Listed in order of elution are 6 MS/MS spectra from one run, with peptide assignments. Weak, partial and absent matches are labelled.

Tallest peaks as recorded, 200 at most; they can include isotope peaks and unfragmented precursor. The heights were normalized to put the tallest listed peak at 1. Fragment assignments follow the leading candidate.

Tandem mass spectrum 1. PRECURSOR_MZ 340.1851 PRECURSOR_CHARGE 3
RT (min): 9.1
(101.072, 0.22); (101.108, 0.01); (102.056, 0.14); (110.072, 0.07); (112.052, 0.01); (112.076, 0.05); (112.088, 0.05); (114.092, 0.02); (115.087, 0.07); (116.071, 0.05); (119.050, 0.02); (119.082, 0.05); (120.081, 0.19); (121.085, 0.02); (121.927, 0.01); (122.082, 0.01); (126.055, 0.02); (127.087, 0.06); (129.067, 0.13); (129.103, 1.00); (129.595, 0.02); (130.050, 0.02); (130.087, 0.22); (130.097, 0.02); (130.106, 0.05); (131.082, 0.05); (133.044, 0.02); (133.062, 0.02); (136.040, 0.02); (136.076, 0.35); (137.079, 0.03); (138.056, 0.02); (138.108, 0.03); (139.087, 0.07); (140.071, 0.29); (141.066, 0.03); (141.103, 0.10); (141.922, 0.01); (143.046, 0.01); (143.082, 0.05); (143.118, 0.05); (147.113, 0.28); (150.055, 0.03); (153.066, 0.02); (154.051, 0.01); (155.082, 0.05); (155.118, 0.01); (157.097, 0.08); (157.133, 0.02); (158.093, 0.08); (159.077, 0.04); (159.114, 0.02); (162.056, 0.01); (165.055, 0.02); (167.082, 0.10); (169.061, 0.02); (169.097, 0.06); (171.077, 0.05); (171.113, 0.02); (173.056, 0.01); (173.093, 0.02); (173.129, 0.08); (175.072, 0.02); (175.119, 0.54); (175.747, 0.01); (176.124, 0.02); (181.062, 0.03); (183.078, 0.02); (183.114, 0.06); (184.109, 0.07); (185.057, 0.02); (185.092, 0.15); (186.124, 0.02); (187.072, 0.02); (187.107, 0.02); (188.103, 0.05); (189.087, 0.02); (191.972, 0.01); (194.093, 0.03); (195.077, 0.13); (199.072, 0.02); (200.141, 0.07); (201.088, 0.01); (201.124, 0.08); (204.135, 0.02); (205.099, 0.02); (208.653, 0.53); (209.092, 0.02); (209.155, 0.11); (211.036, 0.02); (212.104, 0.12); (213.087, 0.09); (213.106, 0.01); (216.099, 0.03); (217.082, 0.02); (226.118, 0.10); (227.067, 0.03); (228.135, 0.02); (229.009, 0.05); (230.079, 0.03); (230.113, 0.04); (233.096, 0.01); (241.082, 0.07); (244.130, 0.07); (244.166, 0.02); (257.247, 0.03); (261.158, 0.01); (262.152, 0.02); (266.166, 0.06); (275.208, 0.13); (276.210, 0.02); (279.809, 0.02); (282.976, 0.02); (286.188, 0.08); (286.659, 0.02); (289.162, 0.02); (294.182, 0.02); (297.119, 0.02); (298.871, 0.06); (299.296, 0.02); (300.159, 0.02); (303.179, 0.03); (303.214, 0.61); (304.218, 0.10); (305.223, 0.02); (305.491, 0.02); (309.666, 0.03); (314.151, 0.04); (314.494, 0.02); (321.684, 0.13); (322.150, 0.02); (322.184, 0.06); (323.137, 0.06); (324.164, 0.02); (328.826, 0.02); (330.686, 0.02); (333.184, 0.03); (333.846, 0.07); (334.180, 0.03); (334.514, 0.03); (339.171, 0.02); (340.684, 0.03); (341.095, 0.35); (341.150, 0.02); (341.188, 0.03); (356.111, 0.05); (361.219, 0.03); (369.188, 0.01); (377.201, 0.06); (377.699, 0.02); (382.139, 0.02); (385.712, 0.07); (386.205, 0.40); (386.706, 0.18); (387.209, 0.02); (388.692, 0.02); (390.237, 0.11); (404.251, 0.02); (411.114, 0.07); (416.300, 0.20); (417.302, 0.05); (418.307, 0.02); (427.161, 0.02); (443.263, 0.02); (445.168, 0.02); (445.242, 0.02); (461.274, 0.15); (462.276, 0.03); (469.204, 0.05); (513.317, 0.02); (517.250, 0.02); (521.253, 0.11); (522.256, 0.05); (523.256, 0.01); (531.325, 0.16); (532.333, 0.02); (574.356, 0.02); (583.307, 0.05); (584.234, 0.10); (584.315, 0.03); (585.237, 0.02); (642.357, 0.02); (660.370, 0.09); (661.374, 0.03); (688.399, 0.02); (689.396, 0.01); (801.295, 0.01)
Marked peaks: a1 101.072; imm K 101.108; imm E 102.056; imm R-NH3 112.088; y1-NH3 158.093; y1 175.119; y1 M+1 176.124; y3-NH3++ 200.141; y3++ 208.653; y3++ M+1 209.155; b2-H2O 212.104; b2-NH3 213.087; b2-H2O M+1 213.106; b2 230.113; y4++ 266.166; y2-NH3 286.188; y2 303.214; y2 M+1 304.218; y2 M+2 305.223; y5-H2O++ 321.684; y5-H2O++ M+1 322.184; y5++ 330.686; p-H2O+++ 333.846; p-H2O+++ M+1 334.180; p-H2O+++ M+2 334.514; y6-H2O++ 385.712; y6-NH3++ 386.205; y6-NH3++ M+1 386.706; y6-NH3++ M+2 387.209; y3 416.300; y3 M+1 417.302; y3 M+2 418.307; y7++ 445.242; b4-H2O 469.204; y4-H2O 513.317; y4 531.325; y4 M+1 532.333; b5-H2O 584.234; b5-H2O M+1 585.237; y5-H2O 642.357; y5 660.370; y5 M+1 661.374
Interpretation: QTQEDIKR at M+1 [very strong]
Mods: none | Share of listed intensity explained: 38% | Source protein: ATP synthase subunit b, chloroplastic (atpF, P56296) | Precursor neutral mass: 1017.533 Da (M+1 peak) | Residues whose order the peaks leave open: none

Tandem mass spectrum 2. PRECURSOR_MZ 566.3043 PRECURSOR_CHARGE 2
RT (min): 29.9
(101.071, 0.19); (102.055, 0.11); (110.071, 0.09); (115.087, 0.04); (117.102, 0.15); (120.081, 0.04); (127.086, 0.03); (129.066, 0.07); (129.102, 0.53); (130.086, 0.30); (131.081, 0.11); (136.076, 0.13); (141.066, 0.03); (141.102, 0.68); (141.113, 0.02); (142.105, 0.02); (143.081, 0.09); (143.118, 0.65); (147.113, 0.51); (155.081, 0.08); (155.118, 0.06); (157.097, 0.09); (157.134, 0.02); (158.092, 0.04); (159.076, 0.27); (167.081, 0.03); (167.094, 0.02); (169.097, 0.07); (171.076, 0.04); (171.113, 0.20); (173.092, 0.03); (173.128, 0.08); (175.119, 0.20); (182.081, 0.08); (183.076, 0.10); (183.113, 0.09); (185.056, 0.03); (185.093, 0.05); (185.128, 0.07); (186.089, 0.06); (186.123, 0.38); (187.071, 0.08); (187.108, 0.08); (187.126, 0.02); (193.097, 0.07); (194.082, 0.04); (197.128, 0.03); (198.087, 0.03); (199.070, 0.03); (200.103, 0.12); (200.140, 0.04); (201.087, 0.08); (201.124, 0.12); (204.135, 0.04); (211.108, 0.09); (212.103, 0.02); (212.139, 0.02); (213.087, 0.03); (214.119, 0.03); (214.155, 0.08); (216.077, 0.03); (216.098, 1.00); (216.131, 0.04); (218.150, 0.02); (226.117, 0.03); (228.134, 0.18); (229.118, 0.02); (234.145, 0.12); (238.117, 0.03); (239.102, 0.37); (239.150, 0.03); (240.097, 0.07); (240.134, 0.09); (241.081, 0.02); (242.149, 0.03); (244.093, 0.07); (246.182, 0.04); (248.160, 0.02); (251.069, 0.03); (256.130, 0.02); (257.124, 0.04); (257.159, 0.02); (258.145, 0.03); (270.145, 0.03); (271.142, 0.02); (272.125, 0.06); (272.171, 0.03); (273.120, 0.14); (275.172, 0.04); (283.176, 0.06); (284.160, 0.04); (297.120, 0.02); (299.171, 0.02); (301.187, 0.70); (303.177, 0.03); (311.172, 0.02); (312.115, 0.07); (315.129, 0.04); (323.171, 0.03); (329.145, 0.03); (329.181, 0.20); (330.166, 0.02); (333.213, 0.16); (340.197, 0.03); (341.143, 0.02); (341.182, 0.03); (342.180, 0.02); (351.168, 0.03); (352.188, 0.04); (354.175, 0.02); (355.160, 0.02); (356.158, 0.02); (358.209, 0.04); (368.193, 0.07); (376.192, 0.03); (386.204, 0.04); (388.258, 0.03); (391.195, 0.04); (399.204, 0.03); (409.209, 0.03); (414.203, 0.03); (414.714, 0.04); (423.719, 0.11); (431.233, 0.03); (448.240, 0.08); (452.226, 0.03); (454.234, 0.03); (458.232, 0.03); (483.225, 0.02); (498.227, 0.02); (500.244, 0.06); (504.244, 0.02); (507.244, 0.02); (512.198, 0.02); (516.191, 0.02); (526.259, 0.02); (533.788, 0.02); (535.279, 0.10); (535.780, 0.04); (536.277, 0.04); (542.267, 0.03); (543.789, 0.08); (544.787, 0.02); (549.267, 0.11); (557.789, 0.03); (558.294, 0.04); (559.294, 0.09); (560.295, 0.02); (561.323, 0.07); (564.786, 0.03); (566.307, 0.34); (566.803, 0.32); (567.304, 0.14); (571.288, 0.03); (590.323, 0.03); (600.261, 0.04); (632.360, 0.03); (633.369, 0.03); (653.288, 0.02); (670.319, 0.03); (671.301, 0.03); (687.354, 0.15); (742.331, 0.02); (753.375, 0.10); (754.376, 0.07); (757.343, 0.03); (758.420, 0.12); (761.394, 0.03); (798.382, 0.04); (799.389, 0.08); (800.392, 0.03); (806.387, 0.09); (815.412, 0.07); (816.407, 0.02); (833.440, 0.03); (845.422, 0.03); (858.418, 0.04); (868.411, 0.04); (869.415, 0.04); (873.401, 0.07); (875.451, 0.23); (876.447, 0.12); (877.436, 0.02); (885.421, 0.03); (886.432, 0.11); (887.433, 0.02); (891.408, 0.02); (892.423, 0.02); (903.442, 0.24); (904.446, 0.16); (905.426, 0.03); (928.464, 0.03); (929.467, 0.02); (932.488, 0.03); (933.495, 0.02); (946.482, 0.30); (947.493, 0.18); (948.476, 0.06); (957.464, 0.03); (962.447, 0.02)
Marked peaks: imm E 102.055; y1-H2O 129.102; y1-NH3 130.086; y1 147.113; b1 186.123; b1 M+1 187.126; b2-H2O 239.150; b2-NH3 240.134; y2 246.182; b2 257.159; y3 333.213; b3-NH3 354.175; b7-H2O++ 391.195; y4 448.240; b4 500.244; p-NH3++ 557.789; p-NH3++ M+1 558.294; y5 561.323; p++ 566.307; b5 571.288; y6 632.360; b7 799.389; b7 M+1 800.392; y8-NH3 858.418; b8-H2O 868.411; b8-H2O M+1 869.415; y8 875.451; y8 M+1 876.447; b8 886.432; b8 M+1 887.433; y9-H2O 928.464; y9-H2O M+1 929.467; y9 946.482; y9 M+1 947.493
Interpretation: [Carbamidomethyl]-KANEALDSVK [moderate]; else K[Carbamidomethyl]ANEALDSVK [very weak]
The site of the modification is ambiguous.
Source protein: Uncharacterized protein (D9Q98_005815, A0A9D4TWF4) | Precursor neutral mass: 1130.594 Da

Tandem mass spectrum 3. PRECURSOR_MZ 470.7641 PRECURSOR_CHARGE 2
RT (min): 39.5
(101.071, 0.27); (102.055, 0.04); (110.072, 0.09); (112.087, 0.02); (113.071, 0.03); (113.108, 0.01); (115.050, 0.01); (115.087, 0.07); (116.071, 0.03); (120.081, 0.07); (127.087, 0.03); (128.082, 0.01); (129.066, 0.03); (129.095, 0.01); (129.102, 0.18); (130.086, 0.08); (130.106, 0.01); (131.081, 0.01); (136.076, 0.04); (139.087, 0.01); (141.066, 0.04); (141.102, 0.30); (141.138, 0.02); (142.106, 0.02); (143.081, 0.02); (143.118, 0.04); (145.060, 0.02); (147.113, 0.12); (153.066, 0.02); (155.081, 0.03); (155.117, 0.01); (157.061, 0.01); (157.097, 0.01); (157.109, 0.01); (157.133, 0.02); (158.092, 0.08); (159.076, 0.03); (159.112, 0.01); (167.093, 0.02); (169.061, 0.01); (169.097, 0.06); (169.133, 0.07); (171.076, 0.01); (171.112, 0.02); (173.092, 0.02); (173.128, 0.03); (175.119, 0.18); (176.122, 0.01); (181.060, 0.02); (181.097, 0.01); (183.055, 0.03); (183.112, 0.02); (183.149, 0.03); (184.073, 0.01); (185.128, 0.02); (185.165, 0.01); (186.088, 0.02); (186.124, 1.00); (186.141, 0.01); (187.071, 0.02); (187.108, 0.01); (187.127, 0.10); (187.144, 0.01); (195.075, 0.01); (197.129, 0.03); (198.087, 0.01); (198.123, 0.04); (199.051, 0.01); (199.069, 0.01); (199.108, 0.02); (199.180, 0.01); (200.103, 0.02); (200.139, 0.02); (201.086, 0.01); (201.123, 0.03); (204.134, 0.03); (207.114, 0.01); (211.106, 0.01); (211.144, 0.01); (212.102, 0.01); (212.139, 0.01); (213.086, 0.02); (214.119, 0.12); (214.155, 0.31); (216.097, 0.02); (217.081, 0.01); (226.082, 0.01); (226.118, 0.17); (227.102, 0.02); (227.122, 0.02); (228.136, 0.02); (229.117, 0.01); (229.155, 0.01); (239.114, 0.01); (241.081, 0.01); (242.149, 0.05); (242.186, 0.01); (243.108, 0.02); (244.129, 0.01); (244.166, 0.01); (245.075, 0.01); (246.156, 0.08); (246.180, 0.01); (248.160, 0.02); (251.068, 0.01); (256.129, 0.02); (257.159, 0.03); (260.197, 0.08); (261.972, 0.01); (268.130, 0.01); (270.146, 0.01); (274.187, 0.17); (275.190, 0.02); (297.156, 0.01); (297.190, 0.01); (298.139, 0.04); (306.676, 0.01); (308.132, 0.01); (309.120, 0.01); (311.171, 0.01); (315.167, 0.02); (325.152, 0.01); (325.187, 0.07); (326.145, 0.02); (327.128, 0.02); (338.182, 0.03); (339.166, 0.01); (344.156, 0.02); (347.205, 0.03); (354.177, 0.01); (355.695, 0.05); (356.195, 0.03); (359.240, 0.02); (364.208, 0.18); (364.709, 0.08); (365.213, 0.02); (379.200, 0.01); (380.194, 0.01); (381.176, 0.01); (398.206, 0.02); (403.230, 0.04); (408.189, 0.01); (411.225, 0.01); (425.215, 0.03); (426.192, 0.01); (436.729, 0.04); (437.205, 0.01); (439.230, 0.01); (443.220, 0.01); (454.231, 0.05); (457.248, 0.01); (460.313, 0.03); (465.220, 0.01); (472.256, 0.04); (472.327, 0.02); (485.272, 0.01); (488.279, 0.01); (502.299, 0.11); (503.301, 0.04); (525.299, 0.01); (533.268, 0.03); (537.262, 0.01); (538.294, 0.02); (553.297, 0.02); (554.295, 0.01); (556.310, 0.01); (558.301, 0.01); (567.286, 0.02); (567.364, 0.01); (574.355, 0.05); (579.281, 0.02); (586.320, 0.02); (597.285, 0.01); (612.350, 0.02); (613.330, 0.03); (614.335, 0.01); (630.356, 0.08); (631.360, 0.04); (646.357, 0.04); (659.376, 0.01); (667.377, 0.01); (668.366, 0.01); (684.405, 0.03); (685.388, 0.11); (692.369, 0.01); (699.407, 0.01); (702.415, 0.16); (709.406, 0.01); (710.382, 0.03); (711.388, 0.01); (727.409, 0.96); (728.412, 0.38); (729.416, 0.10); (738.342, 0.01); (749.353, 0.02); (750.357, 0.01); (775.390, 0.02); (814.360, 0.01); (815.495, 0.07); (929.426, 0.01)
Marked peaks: imm Q 101.071; imm E 102.055; imm R-NH3 112.087; b1 115.050; y1-H2O 157.109; y1-NH3 158.092; int(VP-CO) 169.133; y1 175.119; y1 M+1 176.122; a2 186.124; int(VP) 197.129; int(PQ-CO) 198.123; int(QV-CO) 200.139; int(VE-CO) 201.123; int(VE-H2O) 211.106; b2 214.119; int(PQ) 226.118; int(PQ) M+1 227.122; int(QV) 228.136; int(VE) 229.117; y2-NH3 257.159; y2 274.187; y2 M+1 275.190; y5-H2O++ 306.676; b3 311.171; int(VPQ) 325.187; y6-NH3++ 355.695; y6-NH3++ M+1 356.195; y6++ 364.208; y6++ M+1 364.709; y6++ M+2 365.213; y3 403.230; b4 439.230; int(PQVE) 454.231; y4-NH3 485.272; y4 502.299; y4 M+1 503.301; b5 538.294; int(PQVEV) 553.297; int(PQVEV) M+1 554.295; y5-H2O 612.350; y5-NH3 613.330; y5-NH3 M+1 614.335; y5 630.356; y5 M+1 631.360; y6-H2O 709.406; y6-NH3 710.382; y6-NH3 M+1 711.388; y6 727.409; y6 M+1 728.412; y6 M+2 729.416
Interpretation: [Carbamidomethyl]-GVPQVEVR [moderate]
Precursor neutral mass: 939.514 Da

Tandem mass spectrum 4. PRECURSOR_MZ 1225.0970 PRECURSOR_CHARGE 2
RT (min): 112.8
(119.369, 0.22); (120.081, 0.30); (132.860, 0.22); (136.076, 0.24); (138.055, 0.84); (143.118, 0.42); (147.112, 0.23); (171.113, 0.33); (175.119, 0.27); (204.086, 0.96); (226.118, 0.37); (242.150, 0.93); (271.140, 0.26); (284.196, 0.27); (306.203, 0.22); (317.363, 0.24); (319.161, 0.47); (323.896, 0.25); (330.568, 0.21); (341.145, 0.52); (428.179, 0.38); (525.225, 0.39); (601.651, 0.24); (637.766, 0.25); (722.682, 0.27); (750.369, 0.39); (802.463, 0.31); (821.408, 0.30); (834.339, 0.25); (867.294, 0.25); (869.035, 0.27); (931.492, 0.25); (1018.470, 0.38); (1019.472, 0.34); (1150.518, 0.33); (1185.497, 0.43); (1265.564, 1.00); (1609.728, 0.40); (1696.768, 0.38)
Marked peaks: imm F 120.081; a2 143.118; y1 147.112; b2 171.113; b3 284.196; y3 319.161; int(PQD) 341.145; int(PQDS) 428.179; int(PQDSP) 525.225; y8 750.369; y9 821.408; y20++ 1018.470; y13 1265.564; b15-NH3 1609.728
Interpretation: GILQPQDSPFVDTNNAGAGFVGDK at M+2 [strong]
Mods: none | Share of listed intensity explained: 40% | Source protein: Phosphofructokinase domain-containing protein (D9Q98_000362, A0A9D4Z1S3) | Precursor neutral mass: 2448.179 Da (M+2 peak) | Residues whose order the peaks leave open: G1-I2, P5-V11, D12-N15, G17-V21, G22-D23

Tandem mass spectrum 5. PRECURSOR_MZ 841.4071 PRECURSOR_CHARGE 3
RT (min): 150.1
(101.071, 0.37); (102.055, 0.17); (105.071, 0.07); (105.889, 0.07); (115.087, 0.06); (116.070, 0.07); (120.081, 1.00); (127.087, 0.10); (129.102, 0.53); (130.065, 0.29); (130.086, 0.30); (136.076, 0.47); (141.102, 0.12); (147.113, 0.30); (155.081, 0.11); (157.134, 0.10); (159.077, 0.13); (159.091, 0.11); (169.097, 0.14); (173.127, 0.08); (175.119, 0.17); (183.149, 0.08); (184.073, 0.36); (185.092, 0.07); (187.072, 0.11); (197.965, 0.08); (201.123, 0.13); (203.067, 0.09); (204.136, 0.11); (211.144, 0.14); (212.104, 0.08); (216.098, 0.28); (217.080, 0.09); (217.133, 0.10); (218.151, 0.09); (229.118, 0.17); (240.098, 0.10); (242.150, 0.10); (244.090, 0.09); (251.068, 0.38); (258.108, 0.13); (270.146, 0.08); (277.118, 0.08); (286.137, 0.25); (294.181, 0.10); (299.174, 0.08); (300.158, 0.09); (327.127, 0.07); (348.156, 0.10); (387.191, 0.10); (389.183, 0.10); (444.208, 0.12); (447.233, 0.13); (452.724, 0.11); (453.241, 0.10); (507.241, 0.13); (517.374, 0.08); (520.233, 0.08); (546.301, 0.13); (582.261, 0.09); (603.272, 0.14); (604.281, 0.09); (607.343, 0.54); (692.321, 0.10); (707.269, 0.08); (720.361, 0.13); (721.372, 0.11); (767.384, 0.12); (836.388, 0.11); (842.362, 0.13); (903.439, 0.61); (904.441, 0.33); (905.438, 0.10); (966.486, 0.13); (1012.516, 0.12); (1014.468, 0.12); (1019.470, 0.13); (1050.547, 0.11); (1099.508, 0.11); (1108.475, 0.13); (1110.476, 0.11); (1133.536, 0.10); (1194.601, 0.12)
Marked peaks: imm E 102.055; imm F 120.081; y1-H2O 129.102; y1-NH3 130.086; y1 147.113; b2 159.077; imm W 159.091; b3 216.098; int(DAA) 258.108; int(GVE) 286.137; b5 444.208; y3 447.233; y8++ 452.724; y4 546.301; y9 1019.470; b11 1108.475
Interpretation: SAGVEFLDSSDPLALDAASEVWNK at M+1 [strong]
Mods: none | Share of listed intensity explained: 30% | Source protein: FAD-binding PCMH-type domain-containing protein (D9Q98_009597, A0A9D4YSZ7) | Precursor neutral mass: 2521.199 Da (M+1 peak) | Residues whose order the peaks leave open: S1-A2, V4-E5, F6-D11, P12-L15, A17-E20, W22-N23

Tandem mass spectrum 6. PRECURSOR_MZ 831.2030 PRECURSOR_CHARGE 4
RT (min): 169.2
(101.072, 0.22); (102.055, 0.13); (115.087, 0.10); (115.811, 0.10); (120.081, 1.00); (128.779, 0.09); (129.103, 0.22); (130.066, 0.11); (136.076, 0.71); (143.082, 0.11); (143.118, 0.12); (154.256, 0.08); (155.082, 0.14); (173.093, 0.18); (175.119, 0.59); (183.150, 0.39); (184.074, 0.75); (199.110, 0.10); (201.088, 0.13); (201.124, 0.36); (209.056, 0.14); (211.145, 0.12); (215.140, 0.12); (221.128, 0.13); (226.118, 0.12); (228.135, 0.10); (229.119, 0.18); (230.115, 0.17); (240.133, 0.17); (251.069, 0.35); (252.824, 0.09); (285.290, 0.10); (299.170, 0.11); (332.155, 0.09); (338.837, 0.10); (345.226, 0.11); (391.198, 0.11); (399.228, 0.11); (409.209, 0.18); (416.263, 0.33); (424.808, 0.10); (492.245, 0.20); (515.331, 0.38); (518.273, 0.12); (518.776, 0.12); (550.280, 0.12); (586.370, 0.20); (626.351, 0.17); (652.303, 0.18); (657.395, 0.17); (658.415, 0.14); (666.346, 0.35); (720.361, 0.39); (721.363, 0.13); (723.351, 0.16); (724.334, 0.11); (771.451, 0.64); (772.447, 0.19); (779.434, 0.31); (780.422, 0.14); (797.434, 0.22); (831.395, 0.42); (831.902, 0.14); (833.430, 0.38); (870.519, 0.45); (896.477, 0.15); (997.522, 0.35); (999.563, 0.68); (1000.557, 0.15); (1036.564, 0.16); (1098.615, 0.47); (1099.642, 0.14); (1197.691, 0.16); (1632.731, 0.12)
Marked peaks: imm Q 101.072; imm E 102.055; a2 173.093; y1 175.119; b2 201.088; int(PAA) 240.133; y3 345.226; int(AEVV) 399.228; y4 416.263; y5 515.331; y6 586.370; y8 771.451; y9 870.519; b9 896.477; b10 997.522; y10 999.563; y12 1197.691
Interpretation: AEPPSLSTLTPAAITATQTAAEVVEVNAAVAAVR at M+2 [strong]
Mods: none | Share of listed intensity explained: 30% | Source protein: Uncharacterized protein (D9Q98_010144, A0A9D4YWD8) | Precursor neutral mass: 3320.783 Da (M+2 peak) | Residues whose order the peaks leave open: A1-E2, P3-L9, P11-E22, N27-A28, A32-V33

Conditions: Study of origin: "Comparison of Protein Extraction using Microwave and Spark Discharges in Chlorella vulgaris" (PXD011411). Organism of origin: Chlorella vulgaris. The sample: material: whole cells; treatment: spark discharge; extract: pellet; time: directly processed. Digestion enzyme: trypsin. Mass spectrometer Q Exactive, fragmentation HCD.